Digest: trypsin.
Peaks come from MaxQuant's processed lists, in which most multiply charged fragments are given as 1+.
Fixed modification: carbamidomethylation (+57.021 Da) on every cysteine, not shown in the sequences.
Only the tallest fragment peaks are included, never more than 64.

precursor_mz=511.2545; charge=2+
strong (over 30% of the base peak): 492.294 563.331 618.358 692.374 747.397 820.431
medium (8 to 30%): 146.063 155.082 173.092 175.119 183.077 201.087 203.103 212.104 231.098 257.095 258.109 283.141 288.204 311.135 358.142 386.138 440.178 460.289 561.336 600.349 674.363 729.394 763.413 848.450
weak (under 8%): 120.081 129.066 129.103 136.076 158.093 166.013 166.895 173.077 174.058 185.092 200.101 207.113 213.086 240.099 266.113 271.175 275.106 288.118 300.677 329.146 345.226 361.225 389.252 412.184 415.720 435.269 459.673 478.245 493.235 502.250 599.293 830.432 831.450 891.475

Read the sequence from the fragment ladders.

Precursor at m/z 511.2545 and 2+, hence neutral mass 1020.494 Da.

y series (read from the C-terminus; start 19.018, water plus a proton):
y1 175.119: +156.101 = R
y2 288.204: +113.085 = L/I
y3 389.252: +101.048 = T
y4 460.289: +71.037 = A
y5 561.336: +101.047 = T
y6 618.358: +57.022 = G
y7 747.397: +129.039 = E
y8 848.450: +101.053 = T
From the last y ion up to MH+: 173.05 = M with the terminal +42.01

We read the b series from the N-terminus, starting from a proton (1.007):
b1 174.058: +173.051 = M with the terminal +42.01
b2 275.106: +101.048 = T

With a calculated mass of 1020.491 Da, [Acetyl]-MTEGTATIR is the matched peptide. These steps cannot tell L from I.

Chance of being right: 99%
Assigned peaks:
  175.119 y1
  288.204 y2
  389.252 y3
  460.289 y4
  561.336 y5
  618.358 y6
  747.397 y7
  848.450 y8
  174.058 b1
  275.106 b2
  158.093 y1-NH3
  271.175 y2-NH3
  600.349 y6-H2O
  300.677 y6-H2O^2+
  729.394 y7-H2O
  830.432 y8-H2O
  415.720 y8-H2O^2+
  257.095 b2-H2O
  386.138 b3-H2O
  146.063 a1
  502.250 precursor-H2O^2+
  288.118 int(TEG)